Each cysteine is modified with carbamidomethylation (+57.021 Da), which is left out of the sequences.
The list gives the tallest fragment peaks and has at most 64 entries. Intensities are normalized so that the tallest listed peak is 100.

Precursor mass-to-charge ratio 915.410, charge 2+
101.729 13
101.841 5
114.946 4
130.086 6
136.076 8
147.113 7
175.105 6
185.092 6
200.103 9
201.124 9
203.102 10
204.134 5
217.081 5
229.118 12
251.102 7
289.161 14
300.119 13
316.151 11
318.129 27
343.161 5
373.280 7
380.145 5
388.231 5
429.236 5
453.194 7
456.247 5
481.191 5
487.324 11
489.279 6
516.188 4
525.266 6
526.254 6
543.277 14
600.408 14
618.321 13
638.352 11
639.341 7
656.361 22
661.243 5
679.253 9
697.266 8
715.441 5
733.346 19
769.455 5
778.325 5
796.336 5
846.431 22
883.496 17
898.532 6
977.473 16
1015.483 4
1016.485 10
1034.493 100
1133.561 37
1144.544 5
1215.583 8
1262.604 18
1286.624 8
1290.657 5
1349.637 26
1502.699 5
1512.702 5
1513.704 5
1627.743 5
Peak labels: 136.076 imm Y; 185.092 b2-18; 201.124 internal TV; 203.102 b2; 217.081 internal TD; 229.118 internal EV; 251.102 internal YS; 289.161 y3; 300.119 b3-18; 316.151 internal SEV; 318.129 b3; 380.145 internal TDY; 388.231 y4; 481.191 b4; 489.279 y5; 618.321 y6; 679.253 b6-18; 697.266 b6; 733.346 y7; 778.325 b7-18; 796.336 b7; 846.431 y8; 977.473 y9; 1016.485 y10-18; 1034.493 y10; 1133.561 y11; 1262.604 y12; 1349.637 y13; 1512.702 y14; 1513.704 y14 isotope
Candidate: TTDYSEVGMLDETVGGR, probability 0.99
Modified residues: none
Share of listed intensity explained: 63%
Measured neutral mass: 1828.805 Da

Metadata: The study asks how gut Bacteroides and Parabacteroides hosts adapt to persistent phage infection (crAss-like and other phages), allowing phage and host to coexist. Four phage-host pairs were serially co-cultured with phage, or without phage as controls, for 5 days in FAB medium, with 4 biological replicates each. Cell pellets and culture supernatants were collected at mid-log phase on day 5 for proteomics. Enzymatic digestion was performed using trypsin. The mass spectrometer used was Orbitrap Exploris 480, with HCD as the fragmentation method.